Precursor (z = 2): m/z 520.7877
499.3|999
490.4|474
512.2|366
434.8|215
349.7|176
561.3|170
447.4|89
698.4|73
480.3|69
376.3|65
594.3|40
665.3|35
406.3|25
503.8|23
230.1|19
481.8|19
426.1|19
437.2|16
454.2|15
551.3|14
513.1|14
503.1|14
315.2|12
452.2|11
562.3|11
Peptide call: [TMT6plex]-IHADAER 80%
Marked peaks:
349.7 → y6++
480.3 → b2+
490.4 → y4+
512.2 → precursor-H2O++
561.3 → y5+
562.3 → y5+ 13C
698.4 → y6+

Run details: The sample was prepared from Homo sapiens. Recorded for this sample: fraction: 5. The protein sample was treated with trypsin for digestion. Acquisition: CID on Orbitrap Fusion Lumos. Fragment m/z values are accurate only to about 0.5.